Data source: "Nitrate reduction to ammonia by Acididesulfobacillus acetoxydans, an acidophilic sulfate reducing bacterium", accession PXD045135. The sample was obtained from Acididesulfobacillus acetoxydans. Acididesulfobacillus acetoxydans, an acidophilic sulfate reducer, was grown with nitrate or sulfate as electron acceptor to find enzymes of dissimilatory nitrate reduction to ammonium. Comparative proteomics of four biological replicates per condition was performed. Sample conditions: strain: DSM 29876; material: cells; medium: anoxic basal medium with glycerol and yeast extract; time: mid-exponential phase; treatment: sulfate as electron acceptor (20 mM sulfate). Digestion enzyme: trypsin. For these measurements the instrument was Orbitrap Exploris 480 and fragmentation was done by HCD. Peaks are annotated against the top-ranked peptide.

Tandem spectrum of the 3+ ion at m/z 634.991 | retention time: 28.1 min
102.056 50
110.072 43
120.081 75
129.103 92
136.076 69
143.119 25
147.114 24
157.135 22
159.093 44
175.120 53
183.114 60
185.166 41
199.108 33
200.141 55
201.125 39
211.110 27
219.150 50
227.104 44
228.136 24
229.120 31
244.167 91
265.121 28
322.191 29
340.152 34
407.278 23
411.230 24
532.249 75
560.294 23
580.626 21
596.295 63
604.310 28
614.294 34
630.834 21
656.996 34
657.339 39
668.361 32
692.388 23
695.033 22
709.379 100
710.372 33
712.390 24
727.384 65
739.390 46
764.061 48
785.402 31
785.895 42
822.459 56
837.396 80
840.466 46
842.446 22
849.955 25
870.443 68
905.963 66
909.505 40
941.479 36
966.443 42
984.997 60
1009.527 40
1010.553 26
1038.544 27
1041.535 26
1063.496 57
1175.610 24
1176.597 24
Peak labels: 709.379 -> b6-H2O; 129.103 -> y1-H2O; 244.167 -> y2; 837.396 -> y8; 532.249 -> y10++; 136.076 -> imm Y; 727.384 -> b6; 596.295 -> b5-H2O; 1063.496 -> y10; 822.459 -> b7-H2O; 102.056 -> a1; 840.466 -> b7; 110.072 -> imm H; 966.443 -> y9; 614.294 -> b5; 322.191 -> internal LAH; 265.121 -> a2; 147.114 -> y1; 560.294 -> y5
Candidate sequences: {"EYLAHLIPEGGYNAMPK": 0.99}
Modifications: none
Molecular formula: C87H131N21O25S
Calculated mass: 1901.9346 Da
Matched intensity: 39%
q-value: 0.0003
Organism: Acididesulfobacillus acetoxydans
Measured neutral mass: 1901.951 Da
Another precursor seems to contribute: QVEVLSAAGLEHQHEGLASMFKR [z=4] - 175.120 -> y1; 228.136 -> b2; 668.361 -> y5; 909.505 -> y8; 1038.544 -> y9; 1175.610 -> y10